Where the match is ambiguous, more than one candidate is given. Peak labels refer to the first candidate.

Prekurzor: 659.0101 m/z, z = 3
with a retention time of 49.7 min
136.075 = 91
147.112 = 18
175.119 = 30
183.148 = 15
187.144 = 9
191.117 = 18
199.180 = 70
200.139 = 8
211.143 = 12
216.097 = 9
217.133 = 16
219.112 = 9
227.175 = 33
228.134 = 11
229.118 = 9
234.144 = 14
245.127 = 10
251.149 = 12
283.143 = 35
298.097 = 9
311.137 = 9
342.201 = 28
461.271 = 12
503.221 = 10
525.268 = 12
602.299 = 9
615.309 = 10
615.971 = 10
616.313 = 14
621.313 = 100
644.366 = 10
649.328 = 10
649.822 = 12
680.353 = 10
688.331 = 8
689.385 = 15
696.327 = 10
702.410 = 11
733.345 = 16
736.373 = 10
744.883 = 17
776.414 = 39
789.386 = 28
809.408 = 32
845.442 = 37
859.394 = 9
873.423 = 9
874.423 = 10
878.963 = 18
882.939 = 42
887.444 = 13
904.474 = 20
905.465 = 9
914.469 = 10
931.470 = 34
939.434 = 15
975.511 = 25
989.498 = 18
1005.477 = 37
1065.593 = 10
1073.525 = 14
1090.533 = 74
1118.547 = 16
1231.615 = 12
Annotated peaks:
- 175.12: y1 +R
- 789.39: y6
- 989.50: y8 +SI
- 1118.55: y9 +E
- 1231.62: y10 +I
- 616.31: y10²⁺
- 680.35: y11²⁺ +K
- 744.88: y12²⁺ +E
- 809.41: y13²⁺ +E
- 882.94: y14²⁺ +F
- 931.47: y15²⁺ +P
- 621.31: y15³⁺
- 211.14: b2 +IP
- 736.37: y12-NH3²⁺
- 874.42: y14-NH3²⁺
- 649.33: b11-H2O²⁺
- 649.82: b11-NH3²⁺
- 183.15: a2
ID: IPFEEKIESIENKNER
Confidence: 0.99
Alternatives: n/a
Modifications: none | Molecular formula: C86H139N23O30 | Calculated monoisotopic mass: 1974.0058 Da | Error: +1.3 ppm | Backbone bonds with an ion: 10 of 15 | Protein match: RRM domain-containing protein (A0A7M7G434) | Protein positions: 285-300 | Taxon: Nasonia vitripennis

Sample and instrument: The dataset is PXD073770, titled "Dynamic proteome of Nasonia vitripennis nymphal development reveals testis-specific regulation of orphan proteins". Sample from Nasonia vitripennis. Enzyme: trypsin. The measurements were made on Q Exactive HF.